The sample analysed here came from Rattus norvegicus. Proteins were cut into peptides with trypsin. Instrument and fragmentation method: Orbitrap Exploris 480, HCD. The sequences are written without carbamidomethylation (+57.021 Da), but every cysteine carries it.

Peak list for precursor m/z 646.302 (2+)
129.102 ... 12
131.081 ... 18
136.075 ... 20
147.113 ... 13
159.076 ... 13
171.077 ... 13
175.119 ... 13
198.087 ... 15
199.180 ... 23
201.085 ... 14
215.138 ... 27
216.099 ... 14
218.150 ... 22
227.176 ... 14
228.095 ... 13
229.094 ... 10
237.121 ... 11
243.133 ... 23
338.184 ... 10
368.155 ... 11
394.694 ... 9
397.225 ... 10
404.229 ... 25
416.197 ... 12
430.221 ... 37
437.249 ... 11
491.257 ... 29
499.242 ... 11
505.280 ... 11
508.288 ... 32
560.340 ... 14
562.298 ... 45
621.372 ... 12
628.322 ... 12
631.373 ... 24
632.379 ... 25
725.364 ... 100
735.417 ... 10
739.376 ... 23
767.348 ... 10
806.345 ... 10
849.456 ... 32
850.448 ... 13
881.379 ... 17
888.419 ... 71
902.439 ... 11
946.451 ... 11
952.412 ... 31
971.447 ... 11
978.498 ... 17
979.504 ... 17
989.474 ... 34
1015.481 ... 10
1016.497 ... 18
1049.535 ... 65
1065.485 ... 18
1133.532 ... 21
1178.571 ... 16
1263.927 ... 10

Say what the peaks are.
147.113: y1 +K, 218.150: y2 +A, 404.229: y3 +W, 491.257: y4 +S, 562.298: y5 +A, 725.364: y6 +Y, 888.419: y7 +Y, 989.474: y8 +T, 1133.532: y10 +GS, 159.076: b2 +AS, 216.099: b3 +G, 129.102: y1-H2O, 198.087: b3-H2O, 131.081: a2, 136.075: Imm-Y

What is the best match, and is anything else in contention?
ASGSTYYASWAK
Reliability: 0.99
Alternative assignments: none

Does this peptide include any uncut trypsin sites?
None present.

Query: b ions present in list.
b2 and b3.

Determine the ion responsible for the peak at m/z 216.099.
The peak at m/z 216.099 is assigned to b3, which represents the first 3 residues (ASG), charge 1+.

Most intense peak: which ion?
The ion at m/z 725.364 is y6, corresponding to the last 6 residues (YASWAK), charge 1+.